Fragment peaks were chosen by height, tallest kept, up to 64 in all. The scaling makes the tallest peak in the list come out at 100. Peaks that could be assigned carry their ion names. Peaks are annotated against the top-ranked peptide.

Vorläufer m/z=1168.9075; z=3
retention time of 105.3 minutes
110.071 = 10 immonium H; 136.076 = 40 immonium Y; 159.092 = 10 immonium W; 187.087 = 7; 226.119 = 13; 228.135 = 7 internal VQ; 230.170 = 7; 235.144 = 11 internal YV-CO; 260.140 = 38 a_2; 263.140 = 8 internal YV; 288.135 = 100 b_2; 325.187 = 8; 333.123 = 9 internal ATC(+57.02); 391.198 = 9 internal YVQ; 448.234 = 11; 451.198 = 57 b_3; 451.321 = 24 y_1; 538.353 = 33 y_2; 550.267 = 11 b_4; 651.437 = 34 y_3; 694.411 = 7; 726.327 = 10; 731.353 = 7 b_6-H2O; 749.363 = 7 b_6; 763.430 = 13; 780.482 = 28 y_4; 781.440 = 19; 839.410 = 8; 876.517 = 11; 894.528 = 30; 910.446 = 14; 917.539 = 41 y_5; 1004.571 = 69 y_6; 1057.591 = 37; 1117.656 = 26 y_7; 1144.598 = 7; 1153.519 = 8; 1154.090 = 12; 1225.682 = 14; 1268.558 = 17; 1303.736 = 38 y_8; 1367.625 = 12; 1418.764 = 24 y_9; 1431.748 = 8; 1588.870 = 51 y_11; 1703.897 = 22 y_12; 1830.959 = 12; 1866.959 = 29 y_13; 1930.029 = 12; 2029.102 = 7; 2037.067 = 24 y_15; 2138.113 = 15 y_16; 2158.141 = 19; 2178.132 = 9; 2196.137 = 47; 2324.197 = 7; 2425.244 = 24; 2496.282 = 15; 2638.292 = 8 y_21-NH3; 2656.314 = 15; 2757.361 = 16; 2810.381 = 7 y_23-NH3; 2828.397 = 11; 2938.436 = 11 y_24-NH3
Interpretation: TWYVQATC(+57.02)ATQGTGLYDGLDWLSHELSK(+304.21)
Posterior probability: 0.99
PTMs: carbamidomethylation on C8 and a TMTpro tag on K28 | Calculated mass: 3503.6992 Da | Bond coverage: 18 of 27 | Protein's organism: Rattus norvegicus | Measured neutral mass: 3503.701 Da | Residues the ladder does not order: T1-W2, Q5-A6, T7-G12, G14-L15, G18-L19

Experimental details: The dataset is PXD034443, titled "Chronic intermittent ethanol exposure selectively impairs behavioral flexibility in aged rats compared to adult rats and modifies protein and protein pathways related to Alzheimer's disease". The sample was obtained from Rattus norvegicus. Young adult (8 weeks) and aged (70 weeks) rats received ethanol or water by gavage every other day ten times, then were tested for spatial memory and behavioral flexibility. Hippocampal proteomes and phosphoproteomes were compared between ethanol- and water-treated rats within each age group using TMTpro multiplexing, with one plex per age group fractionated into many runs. Sample details: material: hippocampus; time: young adult (8 weeks old at start); tmt mix: ethanol gavage and water gavage rats; fraction: 2. Proteins were proteolysed with trypsin. Instrument: Q Exactive HF.